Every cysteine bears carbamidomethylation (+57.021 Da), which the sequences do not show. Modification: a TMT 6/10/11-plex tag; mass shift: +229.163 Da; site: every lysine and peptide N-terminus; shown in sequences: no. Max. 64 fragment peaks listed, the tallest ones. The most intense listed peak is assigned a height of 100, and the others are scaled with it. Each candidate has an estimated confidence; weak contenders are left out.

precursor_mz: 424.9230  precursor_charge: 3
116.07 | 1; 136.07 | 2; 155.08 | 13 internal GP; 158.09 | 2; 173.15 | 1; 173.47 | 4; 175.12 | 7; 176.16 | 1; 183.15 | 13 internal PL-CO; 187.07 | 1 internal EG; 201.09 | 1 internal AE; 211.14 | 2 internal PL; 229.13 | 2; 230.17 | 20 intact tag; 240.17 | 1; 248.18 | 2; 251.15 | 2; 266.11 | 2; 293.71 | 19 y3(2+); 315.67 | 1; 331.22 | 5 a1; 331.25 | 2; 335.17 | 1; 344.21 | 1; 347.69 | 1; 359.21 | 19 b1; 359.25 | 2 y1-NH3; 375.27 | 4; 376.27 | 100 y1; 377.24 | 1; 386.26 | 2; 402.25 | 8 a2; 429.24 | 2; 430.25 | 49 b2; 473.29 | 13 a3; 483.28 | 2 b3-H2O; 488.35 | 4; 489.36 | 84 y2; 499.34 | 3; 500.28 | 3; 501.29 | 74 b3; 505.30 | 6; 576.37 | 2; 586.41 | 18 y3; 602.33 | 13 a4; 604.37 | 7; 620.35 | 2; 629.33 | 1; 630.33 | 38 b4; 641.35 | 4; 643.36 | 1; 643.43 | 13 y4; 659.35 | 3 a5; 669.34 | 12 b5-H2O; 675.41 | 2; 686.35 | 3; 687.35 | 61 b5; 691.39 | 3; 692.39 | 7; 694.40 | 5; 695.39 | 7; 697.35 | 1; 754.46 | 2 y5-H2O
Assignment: EAAEGPLK (99%)
PTMs: only the fixed ones
Molecular formula: C51[13C]8H99N11[15N]2O17
Monoisotopic mass: 1271.7491 Da
Intensity explained: 85%
Backbone bonds with an ion: 7 of 7
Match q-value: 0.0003
Source protein: Glyceraldehyde-3-phosphate dehydrogenase (CTHT_0004880, G0RXZ8)
Residues: 263-270
Taxon: Chaetomium thermophilum
Observed mass: 1271.747 Da
Order taken from the database: none

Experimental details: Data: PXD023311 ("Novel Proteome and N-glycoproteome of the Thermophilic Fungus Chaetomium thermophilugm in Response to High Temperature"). Organism of origin: Thermochaetoides thermophila. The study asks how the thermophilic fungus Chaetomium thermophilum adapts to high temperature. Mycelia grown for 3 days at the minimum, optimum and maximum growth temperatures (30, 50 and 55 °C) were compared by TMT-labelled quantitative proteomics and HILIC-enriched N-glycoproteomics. Sample conditions: strain: CGMCC 3.17990; material: mycelium; medium: CCM medium; time: 3 days growth; temperature: 30, 50 and 55 °C mixed in one TMT set; fraction: 8. Proteolysis: trypsin. The spectra come from Q Exactive Plus, and fragmentation was by HCD.